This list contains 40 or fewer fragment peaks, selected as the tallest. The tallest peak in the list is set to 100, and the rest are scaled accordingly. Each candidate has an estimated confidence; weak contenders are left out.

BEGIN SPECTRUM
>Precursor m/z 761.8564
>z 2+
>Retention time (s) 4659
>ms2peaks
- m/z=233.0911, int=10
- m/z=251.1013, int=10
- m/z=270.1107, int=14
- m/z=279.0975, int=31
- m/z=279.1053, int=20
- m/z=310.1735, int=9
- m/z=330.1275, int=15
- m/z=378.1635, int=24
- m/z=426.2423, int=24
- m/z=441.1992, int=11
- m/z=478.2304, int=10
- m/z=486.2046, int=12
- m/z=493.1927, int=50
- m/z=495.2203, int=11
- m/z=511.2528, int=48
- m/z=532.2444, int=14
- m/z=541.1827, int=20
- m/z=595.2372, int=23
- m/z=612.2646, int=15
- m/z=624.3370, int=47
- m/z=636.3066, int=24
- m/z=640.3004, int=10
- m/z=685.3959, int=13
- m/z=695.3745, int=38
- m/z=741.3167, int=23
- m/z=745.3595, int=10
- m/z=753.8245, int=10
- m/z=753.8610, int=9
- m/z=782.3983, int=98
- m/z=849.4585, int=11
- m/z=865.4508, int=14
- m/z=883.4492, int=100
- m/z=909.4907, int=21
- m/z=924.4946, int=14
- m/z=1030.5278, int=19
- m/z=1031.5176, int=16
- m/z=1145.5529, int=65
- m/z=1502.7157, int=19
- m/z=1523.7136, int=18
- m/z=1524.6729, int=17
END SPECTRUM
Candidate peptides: {"YDVDFTSALNSYK": 0.99}
Matched intensity: 62% | Bonds covered: 9 of 12 | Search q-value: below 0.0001 | Protein match: ATP synthase subunit H, mitochondrial (atp14, O59673) | Location: 62-74 | Organism: Schizosaccharomyces pombe | Order taken from the database: Y1-D2, N10-S11, Y12-K13
Interpreted peaks: a2 at 251.10, b2 at 279.10, y2 at 310.17, int DVD at 330.13, b3 at 378.16, int LNSY at 478.23, b4 at 493.19, y4 at 511.25, y5 at 624.34, y6 at 695.37, b6 at 741.32, y7 at 782.40, y8-H2O at 865.45, y8 at 883.45, y9 at 1030.53, y10 at 1145.55

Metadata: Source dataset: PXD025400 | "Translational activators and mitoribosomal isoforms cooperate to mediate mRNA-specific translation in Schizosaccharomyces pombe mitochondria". Organism: Schizosaccharomyces pombe 927. Sample details: material: mitochondria; extract: anti-cMyc immunoprecipitate. The protease here was trypsin. Acquisition was done on timsTOF Pro.